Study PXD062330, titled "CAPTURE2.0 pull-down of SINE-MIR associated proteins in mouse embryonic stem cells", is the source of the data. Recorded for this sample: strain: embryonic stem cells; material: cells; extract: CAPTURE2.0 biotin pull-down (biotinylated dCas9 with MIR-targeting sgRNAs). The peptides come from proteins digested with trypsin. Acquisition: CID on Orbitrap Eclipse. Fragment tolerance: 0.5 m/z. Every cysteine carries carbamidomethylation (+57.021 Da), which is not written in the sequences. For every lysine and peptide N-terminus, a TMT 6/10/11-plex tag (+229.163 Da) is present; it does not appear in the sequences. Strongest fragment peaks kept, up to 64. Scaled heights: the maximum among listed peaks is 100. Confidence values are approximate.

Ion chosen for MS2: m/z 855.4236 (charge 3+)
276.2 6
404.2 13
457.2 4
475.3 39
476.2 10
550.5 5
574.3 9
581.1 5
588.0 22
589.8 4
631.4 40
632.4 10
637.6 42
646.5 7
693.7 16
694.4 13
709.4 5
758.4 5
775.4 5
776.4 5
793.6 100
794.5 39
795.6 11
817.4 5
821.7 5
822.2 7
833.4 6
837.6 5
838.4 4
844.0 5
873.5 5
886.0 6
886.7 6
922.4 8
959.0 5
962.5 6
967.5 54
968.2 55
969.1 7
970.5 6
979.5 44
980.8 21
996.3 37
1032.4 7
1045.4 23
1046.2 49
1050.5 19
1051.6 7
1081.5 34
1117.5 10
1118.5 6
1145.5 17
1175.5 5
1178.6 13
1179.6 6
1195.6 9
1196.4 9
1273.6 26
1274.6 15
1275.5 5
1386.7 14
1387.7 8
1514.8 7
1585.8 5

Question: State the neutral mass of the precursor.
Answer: 2563.249 Da, which is the difference m/z − 1.00728 multiplied by 3.

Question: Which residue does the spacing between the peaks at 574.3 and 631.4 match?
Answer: Gap 57.1: glycine (G), residue mass 57.0.

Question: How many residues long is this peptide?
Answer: Residue count: 21.

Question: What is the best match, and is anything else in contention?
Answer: MGYQCTFGVLQAGQYGVAQTR
Confidence: secure

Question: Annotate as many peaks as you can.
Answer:
793.6,b12++
967.5,b15++
979.5,y9
637.6,y12-H2O++ or b9++
631.4,y6
475.3,y4
996.3,b16++
1081.5,b18++
1273.6,b9
1045.4,b17++
588.0,b8++
1050.5,y10
1145.5,b19++
693.7,b10++
1274.6,b9 13C
1386.7,b10
1178.6,y11
404.2,y3
1117.5,b7
476.2,y4 13C
632.4,y6 13C
1195.6,b20++
574.3,y5
1387.7,b10 13C
922.4,y8
646.5,y12++
1051.6,y10 13C
1514.8,b11
1118.5,b7 13C
276.2,y2
886.0,b14++
970.5,b6
1179.6,y11 13C
962.5,y9-NH3
1585.8,b12
709.4,b4
457.2,y4-H2O
589.8,y11++

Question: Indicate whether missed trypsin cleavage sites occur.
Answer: The peptide contains none.

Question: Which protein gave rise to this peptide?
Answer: DNA (cytosine-5)-methyltransferase 1 (Dnmt1, P13864), residues 1293 to 1313.

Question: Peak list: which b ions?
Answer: b4, b6, b7, b8, b9, b10, b11, b12, b14, b15, b16, b17, b18, b19 and b20.

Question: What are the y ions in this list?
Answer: y2, y3, y4, y5, y6, y8, y9, y10, y11 and y12.